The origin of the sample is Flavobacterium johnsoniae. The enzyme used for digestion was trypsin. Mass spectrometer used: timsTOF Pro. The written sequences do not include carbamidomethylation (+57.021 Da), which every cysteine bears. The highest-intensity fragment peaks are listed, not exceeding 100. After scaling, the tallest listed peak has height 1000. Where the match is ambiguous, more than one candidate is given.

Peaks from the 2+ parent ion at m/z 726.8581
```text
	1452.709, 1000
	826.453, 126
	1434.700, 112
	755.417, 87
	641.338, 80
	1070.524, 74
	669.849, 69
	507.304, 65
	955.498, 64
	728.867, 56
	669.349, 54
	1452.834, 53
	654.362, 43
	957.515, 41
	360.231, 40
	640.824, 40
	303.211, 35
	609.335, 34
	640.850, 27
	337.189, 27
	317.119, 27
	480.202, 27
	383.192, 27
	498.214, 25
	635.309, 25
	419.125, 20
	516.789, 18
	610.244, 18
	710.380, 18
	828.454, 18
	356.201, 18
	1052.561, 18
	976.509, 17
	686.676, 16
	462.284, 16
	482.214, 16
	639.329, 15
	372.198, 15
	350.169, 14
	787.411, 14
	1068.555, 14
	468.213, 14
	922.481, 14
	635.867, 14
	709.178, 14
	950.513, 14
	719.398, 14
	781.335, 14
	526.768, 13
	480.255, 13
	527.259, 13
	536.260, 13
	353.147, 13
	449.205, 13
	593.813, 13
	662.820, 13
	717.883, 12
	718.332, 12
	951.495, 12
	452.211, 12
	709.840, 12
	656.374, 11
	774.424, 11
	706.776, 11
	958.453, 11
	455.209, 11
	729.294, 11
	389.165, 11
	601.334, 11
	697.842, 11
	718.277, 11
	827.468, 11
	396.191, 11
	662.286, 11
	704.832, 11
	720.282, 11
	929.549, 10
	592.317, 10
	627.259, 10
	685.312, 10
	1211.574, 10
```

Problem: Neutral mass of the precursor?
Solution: M = (m/z − 1.00728) × 2 = 1451.702 Da.

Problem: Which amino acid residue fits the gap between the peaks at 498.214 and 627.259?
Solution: Observed 129.045, residue mass 129.043, matched to glutamate (E).

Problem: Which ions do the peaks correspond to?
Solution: 303.211 = y_2, 360.231 = y_3, 507.304 = y_4, 654.362 = y_5, 755.417 = y_6, 826.453 = y_7, 955.498 = y_8, 1070.524 = y_9, 592.317 = y_10++, 640.824 = y_11++, 669.349 = y_12++, 383.192 = b_4, 498.214 = b_5, 627.259 = b_6, 526.768 = y_9-H2O++, 527.259 = y_9-NH3++, 480.202 = b_5-H2O, 610.244 = b_6-NH3, 781.335 = b_8-H2O, 718.332 = parent-NH3++, 1452.709 = parent, 396.191 = int(TFF), 455.209 = int(PLDE), 480.255 = int(FFGK), 669.849 = y_12++ M+1

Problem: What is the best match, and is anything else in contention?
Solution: N(deam)GPLDEATFFGKR, probability 0.99

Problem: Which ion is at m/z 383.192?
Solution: The m/z 383.192 peak is b_4, meaning the first 4 residues (NGPL), charge 1+.

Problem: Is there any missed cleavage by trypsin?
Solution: 1 (after K12).

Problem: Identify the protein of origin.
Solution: Iron complex outermembrane recepter protein (SAMN05444388_105210, A0A1M5P2F0), residues 800 to 812.

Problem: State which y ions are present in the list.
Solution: y2, y3, y4, y5, y6, y7, y8, y9, y10, y11 and y12.